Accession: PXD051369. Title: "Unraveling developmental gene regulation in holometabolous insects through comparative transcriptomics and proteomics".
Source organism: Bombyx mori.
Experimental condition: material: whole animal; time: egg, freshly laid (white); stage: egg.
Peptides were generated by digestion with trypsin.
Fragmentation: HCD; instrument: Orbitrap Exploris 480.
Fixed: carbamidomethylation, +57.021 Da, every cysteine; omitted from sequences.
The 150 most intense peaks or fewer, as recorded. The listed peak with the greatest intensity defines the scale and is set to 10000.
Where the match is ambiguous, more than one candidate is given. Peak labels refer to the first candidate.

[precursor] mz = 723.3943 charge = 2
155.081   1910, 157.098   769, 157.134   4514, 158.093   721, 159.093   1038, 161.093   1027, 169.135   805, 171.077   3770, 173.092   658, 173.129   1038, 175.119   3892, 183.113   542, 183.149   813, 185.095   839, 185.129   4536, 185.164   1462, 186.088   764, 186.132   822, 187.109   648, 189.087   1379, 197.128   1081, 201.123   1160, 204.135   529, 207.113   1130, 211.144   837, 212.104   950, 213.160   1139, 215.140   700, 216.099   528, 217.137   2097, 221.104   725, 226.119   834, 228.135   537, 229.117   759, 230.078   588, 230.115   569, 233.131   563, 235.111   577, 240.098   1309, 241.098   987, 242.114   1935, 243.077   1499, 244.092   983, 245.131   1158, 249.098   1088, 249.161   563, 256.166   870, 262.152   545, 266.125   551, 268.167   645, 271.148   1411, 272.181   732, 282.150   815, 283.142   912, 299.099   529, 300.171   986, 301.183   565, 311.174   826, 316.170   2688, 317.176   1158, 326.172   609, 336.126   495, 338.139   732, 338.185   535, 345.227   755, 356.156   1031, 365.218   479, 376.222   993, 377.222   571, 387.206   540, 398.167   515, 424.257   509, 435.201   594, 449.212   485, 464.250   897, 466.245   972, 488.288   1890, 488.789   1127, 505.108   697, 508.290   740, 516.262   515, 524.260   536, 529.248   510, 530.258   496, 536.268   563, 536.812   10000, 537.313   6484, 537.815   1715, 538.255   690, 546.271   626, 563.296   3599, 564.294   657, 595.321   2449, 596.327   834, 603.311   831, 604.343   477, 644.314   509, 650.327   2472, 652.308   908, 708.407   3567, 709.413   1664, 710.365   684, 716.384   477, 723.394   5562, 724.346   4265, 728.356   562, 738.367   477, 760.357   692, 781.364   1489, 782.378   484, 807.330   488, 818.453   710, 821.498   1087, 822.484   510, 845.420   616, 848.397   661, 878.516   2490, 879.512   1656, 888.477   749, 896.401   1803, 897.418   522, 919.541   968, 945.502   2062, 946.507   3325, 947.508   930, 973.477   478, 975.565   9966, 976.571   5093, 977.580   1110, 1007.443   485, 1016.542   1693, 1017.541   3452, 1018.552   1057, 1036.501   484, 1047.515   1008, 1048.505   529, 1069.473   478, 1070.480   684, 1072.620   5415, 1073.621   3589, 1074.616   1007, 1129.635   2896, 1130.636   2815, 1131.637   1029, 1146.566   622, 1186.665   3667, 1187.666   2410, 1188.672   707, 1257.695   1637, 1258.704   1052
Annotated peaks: 158.093 is y1-NH3+ | 161.093 is a2+ | 171.077 is b2-H2O+ | 175.119 is y1+ | 186.088 is int AGG | 189.087 is b2+ | 212.104 is int GGP | 230.115 is int TAG | 242.114 is b3-H2O+ | 268.167 is int PGI | 283.142 is int AGGP | 345.227 is y3+ | 356.156 is b5-H2O+ | 365.218 is int PPGI | 488.288 is y9++ | 488.789 is y9++ iso1 | 508.290 is y4+ | 536.812 is y10++ | 537.313 is y10++ iso1 | 537.815 is y10++ iso2 | 595.321 is y5+ | 596.327 is y5+ iso1 | 708.407 is y6+ | 709.413 is y6+ iso1 | 723.394 is precursor++ | 821.498 is y7+ | 878.516 is y8+ | 879.512 is y8+ iso1 | 975.565 is y9+ | 976.571 is y9+ iso1 | 977.580 is y9+ iso2 | 1072.620 is y10+ | 1073.621 is y10+ iso1 | 1074.616 is y10+ iso2 | 1129.635 is y11+ | 1130.636 is y11+ iso1 | 1131.637 is y11+ iso2 | 1186.665 is y12+ | 1187.666 is y12+ iso1 | 1188.672 is y12+ iso2 | 1257.695 is y13+ | 1258.704 is y13+ iso1
Call: STAGGPPGILSYGLR
Confidence in the match: 0.99
Formula: C64H104N18O20
Mass error: +4.6 ppm
Cleavages seen: 12 of 14
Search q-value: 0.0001
Neutral mass: 1444.774 Da
Order not fixed by the main ion series: S1-T2, G13-L14